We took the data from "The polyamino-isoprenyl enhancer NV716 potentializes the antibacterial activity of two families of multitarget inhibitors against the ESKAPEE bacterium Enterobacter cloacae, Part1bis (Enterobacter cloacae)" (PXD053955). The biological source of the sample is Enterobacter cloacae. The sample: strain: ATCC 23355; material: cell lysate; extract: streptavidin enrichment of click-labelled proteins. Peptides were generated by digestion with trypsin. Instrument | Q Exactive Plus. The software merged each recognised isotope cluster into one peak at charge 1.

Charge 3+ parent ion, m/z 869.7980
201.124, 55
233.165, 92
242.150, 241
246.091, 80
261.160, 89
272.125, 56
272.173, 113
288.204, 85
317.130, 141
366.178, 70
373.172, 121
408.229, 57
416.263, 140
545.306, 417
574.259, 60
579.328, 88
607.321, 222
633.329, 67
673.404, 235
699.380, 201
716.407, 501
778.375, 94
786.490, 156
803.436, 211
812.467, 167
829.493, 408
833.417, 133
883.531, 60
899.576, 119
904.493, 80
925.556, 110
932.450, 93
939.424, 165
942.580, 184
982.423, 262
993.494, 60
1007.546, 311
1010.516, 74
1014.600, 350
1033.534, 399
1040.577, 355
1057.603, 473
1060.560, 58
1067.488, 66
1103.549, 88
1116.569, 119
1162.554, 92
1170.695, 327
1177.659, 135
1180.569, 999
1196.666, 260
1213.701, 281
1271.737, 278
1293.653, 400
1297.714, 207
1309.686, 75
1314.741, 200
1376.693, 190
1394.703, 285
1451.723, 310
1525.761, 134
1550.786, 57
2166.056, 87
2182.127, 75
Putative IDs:
1. IQVEHPVTEM[+15.9949]ITGVDLIK[+43.0058]EQLR, 90%
Mods: oxidation on M10 and carbamylation on K18; Chemical formula: C113H191N31O37S; Precursor error: -0.6 ppm; Bond coverage: 16 of 21; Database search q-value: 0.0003; Observed mass: 2606.372 Da; Stretches of unproven order: I1-Q2, V3-H5, P6-V7, L21-R22
Matched peaks: 201.12 internal VT | 242.15 b2 | 272.13 internal GVD | 288.20 y2 | 366.18 internal VEH | 373.17 internal TGVD | 416.26 y3 | 545.31 y4 | 574.26 internal PVTEM[+15.9949] | 579.33 a5 | 607.32 b5 | 699.38 y5-NH3 | 716.41 y5 | 803.44 b7 | 812.47 y6-NH3 | 829.49 y6 | 833.42 b15++ | 904.49 b8 | 925.56 y7-NH3 | 942.58 y7 | 1033.53 b9 | 1040.58 y8-NH3 | 1057.60 y8 | 1060.56 y18-H2O++ | 1116.57 b10-CH4SO | 1162.55 b10-H2O | 1180.57 b10 | 1196.67 y10-NH3 | 1213.70 y10 | 1293.65 b11 | 1297.71 y11-NH3 | 1314.74 y11 | 1376.69 b12-H2O | 1394.70 b12 | 1451.72 b13 | 1550.79 b14